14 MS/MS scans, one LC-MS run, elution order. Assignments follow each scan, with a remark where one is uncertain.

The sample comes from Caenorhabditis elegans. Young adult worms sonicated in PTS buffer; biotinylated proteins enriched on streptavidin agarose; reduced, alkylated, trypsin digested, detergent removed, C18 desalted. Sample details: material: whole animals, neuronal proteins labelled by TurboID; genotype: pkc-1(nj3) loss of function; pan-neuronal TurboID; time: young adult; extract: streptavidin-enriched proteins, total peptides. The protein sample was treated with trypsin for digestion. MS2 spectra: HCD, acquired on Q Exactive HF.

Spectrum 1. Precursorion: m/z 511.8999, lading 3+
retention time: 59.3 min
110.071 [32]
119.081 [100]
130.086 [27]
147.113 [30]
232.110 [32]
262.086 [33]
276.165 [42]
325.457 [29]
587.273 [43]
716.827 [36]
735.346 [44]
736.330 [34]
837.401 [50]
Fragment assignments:
y1 +K 147.113
y7 735.346
y11²⁺ 587.273
y13²⁺ +C[Carbamidomethyl]V 716.827
b2 +TC[Carbamidomethyl] 262.086
y1-NH3 130.086
immonium H 110.071
Potential peptides:
- TC[Carbamidomethyl]VSDVHAEEGTTK	0.90
Chemical formula: C61H100N18O26S
Intensity explained: 46%

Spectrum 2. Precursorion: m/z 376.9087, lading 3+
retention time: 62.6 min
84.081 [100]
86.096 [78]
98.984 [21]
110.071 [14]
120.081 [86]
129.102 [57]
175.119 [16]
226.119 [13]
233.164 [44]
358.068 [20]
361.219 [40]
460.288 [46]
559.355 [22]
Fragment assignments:
y1 +R 175.119
y3 +SV 361.219
y4 +V 460.288
y5 +V 559.355
immonium K-NH3 84.081
Potential peptides:
- KVDKVVVSVR	0.90
Chemical formula: C50H93N15O14
Intensity explained: 40%

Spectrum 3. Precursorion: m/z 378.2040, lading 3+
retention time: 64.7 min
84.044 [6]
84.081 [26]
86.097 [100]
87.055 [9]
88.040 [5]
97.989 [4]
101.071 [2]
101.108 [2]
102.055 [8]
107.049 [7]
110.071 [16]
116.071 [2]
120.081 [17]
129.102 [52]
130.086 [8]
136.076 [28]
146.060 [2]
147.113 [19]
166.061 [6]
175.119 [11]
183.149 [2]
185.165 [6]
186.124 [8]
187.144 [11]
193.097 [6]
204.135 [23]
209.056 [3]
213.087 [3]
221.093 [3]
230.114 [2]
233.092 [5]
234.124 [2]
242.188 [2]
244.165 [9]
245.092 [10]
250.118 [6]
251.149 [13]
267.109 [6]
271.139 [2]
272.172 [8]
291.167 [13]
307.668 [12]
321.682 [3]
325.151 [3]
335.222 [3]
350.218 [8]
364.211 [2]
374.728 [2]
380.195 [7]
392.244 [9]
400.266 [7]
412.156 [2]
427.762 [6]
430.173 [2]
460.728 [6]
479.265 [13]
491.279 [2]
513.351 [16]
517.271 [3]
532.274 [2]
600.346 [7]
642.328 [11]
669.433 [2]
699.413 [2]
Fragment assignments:
y1 +K 147.113
y2 +G 204.135
y3 +S 291.167
y5 +IS 491.279
y8²⁺ +HEY 460.728
y9²⁺ +L 517.271
b3 +VLH 350.218
b4 +E 479.265
b5 +Y 642.328
y1-H2O 129.102
y1-NH3 130.086
y2-H2O 186.124
a2 185.165
int. LH 251.149
int. HE 267.109
int. LHE 380.195
int. HEY 430.173
immonium E-H2O 84.044
immonium K-NH3 84.081
immonium L/I 86.097
immonium K 101.108
immonium E 102.055
immonium H 110.071
immonium Y 136.076
Potential peptides:
- VLHEYISSGK	0.99
Chemical formula: C51H81N13O16
Intensity explained: 64%

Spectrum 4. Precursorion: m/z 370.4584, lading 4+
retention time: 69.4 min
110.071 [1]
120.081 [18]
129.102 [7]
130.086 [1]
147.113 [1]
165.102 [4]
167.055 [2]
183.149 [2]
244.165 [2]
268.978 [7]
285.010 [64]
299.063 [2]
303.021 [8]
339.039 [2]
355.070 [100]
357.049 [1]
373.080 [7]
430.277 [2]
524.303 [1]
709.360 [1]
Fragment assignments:
y1 +K 147.113
y2 +P 244.165
y7 709.360
y10²⁺ +PLK 524.303
y1-H2O 129.102
y1-NH3 130.086
immonium H 110.071
immonium F 120.081
Potential peptides:
- FQGVPLKGEAHAPK	0.90
Chemical formula: C68H107N19O18
Intensity explained: 14%

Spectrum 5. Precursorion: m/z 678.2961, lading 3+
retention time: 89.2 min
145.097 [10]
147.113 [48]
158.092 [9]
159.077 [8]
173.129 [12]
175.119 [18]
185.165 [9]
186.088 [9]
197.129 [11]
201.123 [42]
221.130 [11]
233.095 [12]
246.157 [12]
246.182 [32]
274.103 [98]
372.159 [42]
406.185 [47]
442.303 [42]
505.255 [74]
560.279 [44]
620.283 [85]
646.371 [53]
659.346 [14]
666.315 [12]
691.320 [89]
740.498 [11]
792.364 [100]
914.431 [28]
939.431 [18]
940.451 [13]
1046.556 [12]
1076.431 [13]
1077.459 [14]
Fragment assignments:
y1 +R 175.119
y2 +A 246.157
y3 +C[Carbamidomethyl] 406.185
y4 +V 505.255
y5 +D 620.283
y6 +A 691.320
y7 +T 792.364
y8 +F 939.431
b2 +TG 159.077
b3 +D 274.103
y1-NH3 158.092
b12-H2O 1076.431
Potential peptides:
- TGDLGGTGTC[Carbamidomethyl]SSFTADVC[Carbamidomethyl]AR	0.99
Chemical formula: C80H129N25O33S2
Intensity explained: 54%

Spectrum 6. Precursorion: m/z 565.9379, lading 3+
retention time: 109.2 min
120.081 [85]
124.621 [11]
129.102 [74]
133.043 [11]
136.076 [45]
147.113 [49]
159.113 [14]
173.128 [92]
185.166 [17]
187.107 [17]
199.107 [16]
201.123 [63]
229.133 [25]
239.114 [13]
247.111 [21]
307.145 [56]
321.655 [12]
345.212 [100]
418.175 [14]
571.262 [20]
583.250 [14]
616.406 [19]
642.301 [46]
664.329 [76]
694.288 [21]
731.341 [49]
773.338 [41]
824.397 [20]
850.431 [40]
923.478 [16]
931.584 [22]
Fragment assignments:
y1 +K 147.113
y2 +C[Carbamidomethyl] 307.145
y4 +FE 583.250
y6 +LQ 824.397
y7 +V 923.478
b2 +HT 239.114
b5 +FAN 571.262
b6 +A 642.301
b6²⁺ 321.655
b7 +M 773.338
y1-H2O 129.102
y3-H2O 418.175
y5-NH3 694.288
immonium F 120.081
immonium C(cam) 133.043
Potential peptides:
- HTFANAMVLQFEC[Carbamidomethyl]K	0.99
Chemical formula: C75H114N20O21S2
Intensity explained: 44%

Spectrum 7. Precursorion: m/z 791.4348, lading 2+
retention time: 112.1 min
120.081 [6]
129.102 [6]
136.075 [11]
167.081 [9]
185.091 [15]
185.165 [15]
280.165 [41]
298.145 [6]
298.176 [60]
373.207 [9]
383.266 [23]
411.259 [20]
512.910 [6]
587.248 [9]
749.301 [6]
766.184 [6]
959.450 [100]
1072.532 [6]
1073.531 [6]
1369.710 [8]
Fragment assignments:
y3 +PEK 373.207
y6 +TC[Carbamidomethyl]D 749.301
y8 +PL 959.450
y9 +I 1072.532
y12 +PSL 1369.710
y1-H2O 129.102
a2 185.165
int. PSL-H2O 280.165
int. PSL 298.176
int. PSLI 411.259
int. PLTC[Carbamidomethyl]D 587.248
y9 isotope 1073.531
Potential peptides:
- IVPSLIPLTC[Carbamidomethyl]DPEK	0.90
Chemical formula: C71H120N16O22S
Intensity explained: 78%

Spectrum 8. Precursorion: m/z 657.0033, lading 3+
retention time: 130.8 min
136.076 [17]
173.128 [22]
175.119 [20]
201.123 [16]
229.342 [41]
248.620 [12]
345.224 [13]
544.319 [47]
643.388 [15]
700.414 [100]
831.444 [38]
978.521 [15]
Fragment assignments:
y1 +R 175.119
y3 +GL 345.224
y5 +AQ 544.319
y6 +V 643.388
y7 +G 700.414
y8 +M 831.444
y9 +F 978.521
b2 +TV 201.123
a2 173.128
Potential peptides:
- TVAQSGGSFGVFMGVAQGLR	0.90
Chemical formula: C86H137N25O26S
Intensity explained: 80%

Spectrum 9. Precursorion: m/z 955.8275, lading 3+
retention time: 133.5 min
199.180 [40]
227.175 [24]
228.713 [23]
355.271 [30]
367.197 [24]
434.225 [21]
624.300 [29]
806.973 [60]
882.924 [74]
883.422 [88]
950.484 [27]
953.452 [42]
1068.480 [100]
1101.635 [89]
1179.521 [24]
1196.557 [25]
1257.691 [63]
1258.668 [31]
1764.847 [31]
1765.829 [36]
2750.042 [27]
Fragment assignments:
y4 434.225
y9 953.452
y10 +D 1068.480
y11 +Q 1196.557
y17 1764.847
y17²⁺ 882.924
b2 +IL 227.175
b9 1101.635
y11-NH3 1179.521
a2 199.180
y17²⁺ isotope 883.422
Potential peptides:
- ILQNYEIKVPPFGVAQDAETAFSEAK	0.60

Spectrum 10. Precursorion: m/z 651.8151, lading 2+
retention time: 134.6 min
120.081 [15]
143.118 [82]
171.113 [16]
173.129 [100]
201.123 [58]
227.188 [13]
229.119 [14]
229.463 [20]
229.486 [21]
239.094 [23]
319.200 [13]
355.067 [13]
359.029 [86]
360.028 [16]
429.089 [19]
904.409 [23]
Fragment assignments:
y3 +TAK 319.200
y7 904.409
b2 +GI 171.113
y2-NH3 201.123
a2 143.118
immonium F 120.081
Potential peptides:
- GILDC[Carbamidomethyl]FMFTAK	0.90
Chemical formula: C59H91N13O16S2
Intensity explained: 39%

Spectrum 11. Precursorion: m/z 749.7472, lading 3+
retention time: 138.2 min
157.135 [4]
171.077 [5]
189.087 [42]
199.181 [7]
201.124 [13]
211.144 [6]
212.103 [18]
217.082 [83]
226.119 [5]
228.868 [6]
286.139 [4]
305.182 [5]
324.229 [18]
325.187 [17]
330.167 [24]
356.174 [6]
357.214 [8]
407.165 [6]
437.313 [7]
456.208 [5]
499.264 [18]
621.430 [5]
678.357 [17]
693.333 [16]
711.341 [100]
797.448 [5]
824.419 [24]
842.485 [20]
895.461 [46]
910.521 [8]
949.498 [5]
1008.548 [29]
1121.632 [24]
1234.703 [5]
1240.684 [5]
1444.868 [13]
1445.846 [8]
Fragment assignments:
y3 +TGK 305.182
y5 +GH 499.264
y7 +PD 711.341
y7²⁺ 356.174
y8 +I 824.419
y9 +A 895.461
y10 +I 1008.548
y11 +L 1121.632
y12 +L 1234.703
y14 +PL 1444.868
b2 +SE 217.082
b3 +L 330.167
y7-H2O 693.333
b5-H2O 456.208
a2 189.087
int. LS 201.124
int. PL 211.144
int. GVE 286.139
int. PLL 324.229
int. LSGV 357.214
int. PDGH 407.165
int. PLLL 437.313
int. PLLLIA 621.430
Potential peptides:
- SELSGVETPLLLIAIPDGHTGK	0.99
Chemical formula: C100H167N25O33
Intensity explained: 80%

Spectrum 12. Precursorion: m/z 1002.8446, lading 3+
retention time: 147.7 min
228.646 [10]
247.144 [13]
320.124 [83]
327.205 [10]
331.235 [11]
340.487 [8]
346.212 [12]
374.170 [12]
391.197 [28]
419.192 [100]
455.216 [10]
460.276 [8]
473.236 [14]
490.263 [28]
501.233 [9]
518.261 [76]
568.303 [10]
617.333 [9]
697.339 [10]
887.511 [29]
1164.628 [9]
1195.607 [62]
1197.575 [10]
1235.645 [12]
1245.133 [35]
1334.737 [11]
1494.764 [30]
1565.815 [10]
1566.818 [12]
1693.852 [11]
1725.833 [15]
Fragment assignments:
y3 +ALK 331.235
y4 +E 460.276
y8 887.511
y10 +NY 1164.628
y11 +A 1235.645
y12 +V 1334.737
y13 +C[Carbamidomethyl] 1494.764
y14 +A 1565.815
y15 +Q 1693.852
y21²⁺ 1195.607
y22²⁺ +V 1245.133
b3 +GDF 320.124
b4 +V 419.192
b5 +V 518.261
b6 +V 617.333
a4 391.197
a5 490.263
int. FV 247.144
int. FVV 346.212
int. PEDL 455.216
int. PEDLLE 697.339
y14 isotope 1566.818
Potential peptides:
- GDFVVVPEDLLEQAC[Carbamidomethyl]VANYKEGLEALK	0.99
Chemical formula: C134H212N32O44S
Intensity explained: 86%

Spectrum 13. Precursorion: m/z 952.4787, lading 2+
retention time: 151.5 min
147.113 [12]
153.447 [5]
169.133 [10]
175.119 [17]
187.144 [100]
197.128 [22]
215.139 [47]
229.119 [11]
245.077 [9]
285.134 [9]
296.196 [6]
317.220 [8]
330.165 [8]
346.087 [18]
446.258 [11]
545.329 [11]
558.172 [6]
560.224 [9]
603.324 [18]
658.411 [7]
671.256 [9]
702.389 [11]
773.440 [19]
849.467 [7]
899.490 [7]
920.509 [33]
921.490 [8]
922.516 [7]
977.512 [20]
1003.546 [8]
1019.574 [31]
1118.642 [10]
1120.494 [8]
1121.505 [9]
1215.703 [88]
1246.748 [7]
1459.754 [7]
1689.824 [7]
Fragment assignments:
y1 +K 147.113
y3 +GL 317.220
y4 +E 446.258
y5 +V 545.329
y6 +I 658.411
y7 +D 773.440
y8 +F 920.509
y9 +V 1019.574
y10 +V 1118.642
y11 +P 1215.703
y13 +DE 1459.754
y15 +DD 1689.824
b2 +TL 215.139
b3 +D 330.165
b5 +DD 560.224
b2-H2O 197.128
b6-H2O 671.256
a2 187.144
int. LD 229.119
int. DE 245.077
int. PVV 296.196
int. DDD 346.087
Potential peptides:
- TLDDDEPVVFDIVEGLK	0.99
Chemical formula: C85H134N18O31
Intensity explained: 75%

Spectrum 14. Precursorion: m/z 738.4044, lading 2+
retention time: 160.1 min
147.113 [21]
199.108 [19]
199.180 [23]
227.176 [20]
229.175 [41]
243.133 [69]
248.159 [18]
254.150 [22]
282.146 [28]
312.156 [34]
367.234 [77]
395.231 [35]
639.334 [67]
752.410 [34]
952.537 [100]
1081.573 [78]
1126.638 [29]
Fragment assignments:
y1 +K 147.113
y5 639.334
y6 +I 752.410
y8 +SL 952.537
y9 +E 1081.573
b3 +[Gln->pyro-Glu]-QAV 282.146
b4 +I 395.231
a3 254.150
a4 367.234
int. LI-CO 199.180
int. LI 227.176
int. IE 243.133
Potential peptides:
- [Gln->pyro-Glu]-QAVIESLITEYVK	0.99
Chemical formula: C68H110N14O22
Intensity explained: 80%